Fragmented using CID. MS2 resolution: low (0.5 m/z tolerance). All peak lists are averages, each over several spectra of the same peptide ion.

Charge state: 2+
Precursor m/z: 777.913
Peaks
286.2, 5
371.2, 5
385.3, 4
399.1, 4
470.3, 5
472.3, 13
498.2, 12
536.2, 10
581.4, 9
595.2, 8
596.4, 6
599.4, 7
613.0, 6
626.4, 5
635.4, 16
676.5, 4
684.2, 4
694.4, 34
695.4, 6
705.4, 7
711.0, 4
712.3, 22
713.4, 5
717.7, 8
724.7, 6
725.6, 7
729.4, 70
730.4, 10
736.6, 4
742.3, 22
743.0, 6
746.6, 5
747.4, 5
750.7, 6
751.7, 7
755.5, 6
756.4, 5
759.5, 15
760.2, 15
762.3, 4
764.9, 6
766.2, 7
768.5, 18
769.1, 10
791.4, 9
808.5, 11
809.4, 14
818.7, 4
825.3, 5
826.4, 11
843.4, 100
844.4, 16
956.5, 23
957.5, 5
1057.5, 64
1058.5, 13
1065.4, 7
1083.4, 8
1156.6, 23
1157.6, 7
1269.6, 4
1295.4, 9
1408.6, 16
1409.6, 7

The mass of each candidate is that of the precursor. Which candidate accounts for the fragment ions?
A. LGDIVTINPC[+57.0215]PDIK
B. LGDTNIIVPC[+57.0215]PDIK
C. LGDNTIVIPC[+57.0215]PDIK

LGDIVTINPC[+57.0215]PDIK, choice A. Matched b and y ions per candidate: 17 for A, 9 for B and 10 for C.

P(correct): 99%
Peak identities: {"286.2": "b3", "371.2": "a4", "399.1": "b4", "470.3": "a5", "472.3": "y4", "498.2": "b5", "581.4": "b6-18", "599.4": "b6", "635.4": "y11^2+", "694.4": "b7-18", "695.4": "b7-18 M+1", "712.3": "b7 or y6-17", "729.4": "y6", "730.4": "y6 M+1", "769.1": "precursor-18^2+", "808.5": "b8-18", "809.4": "b8-17", "825.3": "y7-18", "826.4": "b8", "843.4": "y7", "844.4": "y7 M+1", "956.5": "y8", "957.5": "y8 M+1", "1057.5": "y9", "1058.5": "y9 M+1", "1065.4": "b10-18", "1083.4": "b10", "1156.6": "y10", "1157.6": "y10 M+1", "1269.6": "y11", "1295.4": "b12", "1408.6": "b13", "1409.6": "b13 M+1"}